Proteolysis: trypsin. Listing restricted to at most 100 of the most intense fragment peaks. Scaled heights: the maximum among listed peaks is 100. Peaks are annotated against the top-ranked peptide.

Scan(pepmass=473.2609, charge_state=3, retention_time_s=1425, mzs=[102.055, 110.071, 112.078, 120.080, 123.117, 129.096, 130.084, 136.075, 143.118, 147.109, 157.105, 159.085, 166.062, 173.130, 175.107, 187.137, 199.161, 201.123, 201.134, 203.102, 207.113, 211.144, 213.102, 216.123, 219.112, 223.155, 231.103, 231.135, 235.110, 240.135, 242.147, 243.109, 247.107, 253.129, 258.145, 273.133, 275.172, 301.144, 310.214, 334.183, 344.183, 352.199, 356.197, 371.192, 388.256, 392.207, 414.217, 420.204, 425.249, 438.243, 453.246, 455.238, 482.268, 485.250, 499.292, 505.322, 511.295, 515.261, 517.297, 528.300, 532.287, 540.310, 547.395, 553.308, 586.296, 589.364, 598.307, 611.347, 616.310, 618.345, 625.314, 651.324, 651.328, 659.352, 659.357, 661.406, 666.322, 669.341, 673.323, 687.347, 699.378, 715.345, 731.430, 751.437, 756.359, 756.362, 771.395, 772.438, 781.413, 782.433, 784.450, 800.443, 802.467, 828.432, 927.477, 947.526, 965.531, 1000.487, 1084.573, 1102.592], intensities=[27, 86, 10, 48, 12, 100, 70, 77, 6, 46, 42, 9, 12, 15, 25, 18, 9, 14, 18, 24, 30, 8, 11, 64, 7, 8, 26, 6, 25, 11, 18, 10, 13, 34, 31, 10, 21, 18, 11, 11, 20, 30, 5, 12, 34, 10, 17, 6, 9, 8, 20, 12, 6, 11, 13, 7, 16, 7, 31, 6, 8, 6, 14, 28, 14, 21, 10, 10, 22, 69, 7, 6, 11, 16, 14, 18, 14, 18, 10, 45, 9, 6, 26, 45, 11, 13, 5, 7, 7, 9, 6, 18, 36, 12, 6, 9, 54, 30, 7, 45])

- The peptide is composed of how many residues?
  A total of 12 residues.

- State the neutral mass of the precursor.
  The expression (m/z − 1.00728) × 3 evaluates to 1416.761 Da.

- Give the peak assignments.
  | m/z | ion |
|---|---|
| 102.055 | imm. E |
| 110.071 | imm. H |
| 130.084 | y1-17 |
| 136.075 | imm. Y |
| 175.107 | a2 |
| 203.102 | b2 |
| 207.113 | internal YA-28 |
| 235.110 | internal YA |
| 258.145 | y2-17 |
| 275.172 | y2 |
| 344.183 | internal LTE |
| 352.199 | internal TLH |
| 371.192 | internal ELQ |
| 388.256 | y3 |
| 414.217 | internal LHY |
| 425.249 | a4 |
| 453.246 | b4 |
| 485.250 | internal LHYA |
| 499.292 | y4-18 |
| 515.261 | internal TLHY |
| 517.297 | y4 |
| 616.310 | b5 |
| 618.345 | y5 |
| 659.352 | a6 |
| 669.341 | b6-18 |
| 687.347 | b6 |
| 731.430 | y6 |
| 784.450 | y7-18 |
| 802.467 | y7 |
| 947.526 | y8-18 |
| 965.531 | y8 |
| 1084.573 | y9-18 |
| 1102.592 | y9 |

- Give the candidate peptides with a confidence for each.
  TTLHYALTELQK [0.99]

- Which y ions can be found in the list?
  y2, y3, y4, y5, y6, y7, y8 and y9.

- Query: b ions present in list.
  b2, b4, b5 and b6.

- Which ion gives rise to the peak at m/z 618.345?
  m/z 618.345 represents y5, namely the last 5 residues (TELQK), charge 1+.